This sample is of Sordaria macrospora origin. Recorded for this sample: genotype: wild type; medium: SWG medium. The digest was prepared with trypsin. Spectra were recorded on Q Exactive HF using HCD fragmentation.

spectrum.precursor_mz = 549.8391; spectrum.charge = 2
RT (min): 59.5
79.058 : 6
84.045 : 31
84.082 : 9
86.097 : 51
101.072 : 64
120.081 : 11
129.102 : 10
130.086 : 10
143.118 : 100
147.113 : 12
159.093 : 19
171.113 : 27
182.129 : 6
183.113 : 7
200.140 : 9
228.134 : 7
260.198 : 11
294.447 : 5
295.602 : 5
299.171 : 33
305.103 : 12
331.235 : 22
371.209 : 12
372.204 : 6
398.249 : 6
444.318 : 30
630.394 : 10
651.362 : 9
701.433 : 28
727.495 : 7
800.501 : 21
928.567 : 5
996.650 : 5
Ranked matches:
* GIQVAWLALK	99%
PTMs: none; Formula: C53H87N13O12; Calculated monoisotopic mass: 1097.6597 Da; Error: +3.6 ppm; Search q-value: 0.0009; From protein: VWFA domain-containing protein (SMACR_00467, A0A8S9A381); Location: 92-101
Interpreted peaks: 84.045 = imm. Q-NH3, 84.082 = imm. K-NH3, 86.097 = imm. L/I, 101.072 = imm. Q, 129.102 = y1-H2O, 130.086 = y1-NH3, 143.118 = a2, 147.113 = y1, 159.093 = imm. W, 171.113 = b2, 200.140 = internal-QV-CO, 228.134 = internal-QV, 260.198 = y2, 299.171 = b3, 331.235 = y3, 371.209 = internal-AWL, 444.318 = y4, 630.394 = y5, 701.433 = y6, 800.501 = y7, 928.567 = y8